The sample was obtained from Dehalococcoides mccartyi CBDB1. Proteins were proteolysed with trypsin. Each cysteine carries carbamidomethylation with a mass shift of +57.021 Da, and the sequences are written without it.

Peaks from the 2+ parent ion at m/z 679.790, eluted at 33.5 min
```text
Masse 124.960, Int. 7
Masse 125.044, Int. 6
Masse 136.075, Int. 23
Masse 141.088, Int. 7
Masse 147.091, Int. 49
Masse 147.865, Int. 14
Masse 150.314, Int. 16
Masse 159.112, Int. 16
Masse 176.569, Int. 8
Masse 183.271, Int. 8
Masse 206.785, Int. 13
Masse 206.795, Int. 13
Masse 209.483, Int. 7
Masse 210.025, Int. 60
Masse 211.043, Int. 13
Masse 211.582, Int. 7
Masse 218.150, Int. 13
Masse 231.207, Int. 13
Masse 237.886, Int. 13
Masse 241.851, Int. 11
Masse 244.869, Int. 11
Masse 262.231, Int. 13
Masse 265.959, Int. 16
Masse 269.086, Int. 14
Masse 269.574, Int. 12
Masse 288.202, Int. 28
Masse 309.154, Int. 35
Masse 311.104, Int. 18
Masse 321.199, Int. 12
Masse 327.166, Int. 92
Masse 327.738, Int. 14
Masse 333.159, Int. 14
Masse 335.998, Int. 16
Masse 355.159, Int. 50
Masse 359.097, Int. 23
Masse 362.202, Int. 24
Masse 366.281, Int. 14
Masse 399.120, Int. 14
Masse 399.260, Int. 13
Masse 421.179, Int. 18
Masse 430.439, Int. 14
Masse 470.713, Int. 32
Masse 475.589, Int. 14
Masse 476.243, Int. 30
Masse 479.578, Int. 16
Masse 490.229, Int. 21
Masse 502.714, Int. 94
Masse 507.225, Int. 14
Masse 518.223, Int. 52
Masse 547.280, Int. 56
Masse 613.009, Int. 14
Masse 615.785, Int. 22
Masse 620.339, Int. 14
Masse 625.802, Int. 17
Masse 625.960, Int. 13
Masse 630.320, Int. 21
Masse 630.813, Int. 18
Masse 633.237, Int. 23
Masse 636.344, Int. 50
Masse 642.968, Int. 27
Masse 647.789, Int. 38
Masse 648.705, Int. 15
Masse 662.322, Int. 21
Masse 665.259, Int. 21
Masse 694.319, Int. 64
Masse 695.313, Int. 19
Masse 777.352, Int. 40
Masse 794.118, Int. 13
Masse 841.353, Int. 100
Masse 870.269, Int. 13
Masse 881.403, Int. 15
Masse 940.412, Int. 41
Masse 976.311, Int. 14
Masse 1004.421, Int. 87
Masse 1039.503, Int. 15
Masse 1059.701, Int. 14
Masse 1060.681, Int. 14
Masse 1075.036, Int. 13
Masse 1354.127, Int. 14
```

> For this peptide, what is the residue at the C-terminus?
Lysine, i.e. K.

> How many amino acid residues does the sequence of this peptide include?
The peptide has 13 residues.

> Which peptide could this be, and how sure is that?
[Gln->pyro-Glu]-QGSVYM[Oxidation]M[Oxidation]ANSGAK, probability 0.99

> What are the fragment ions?
841.35 -> y_8, 502.71 -> y_9²⁺, 327.17 -> a_4, 1004.42 -> y_9, 694.32 -> y_7, 547.28 -> y_6, 518.22 -> b_5, 355.16 -> b_4, 940.41 -> y_9-CH4SO, 777.35 -> y_8-CH4SO, 647.79 -> prec-CH4SO²⁺, 470.71 -> y_9-CH4SO²⁺, 476.24 -> y_5, 362.20 -> y_4, 136.08 -> Imm-Y, 490.23 -> a_5, 630.32 -> y_7-CH4SO, 665.26 -> b_6, 421.18 -> y_8²⁺, 218.15 -> y_2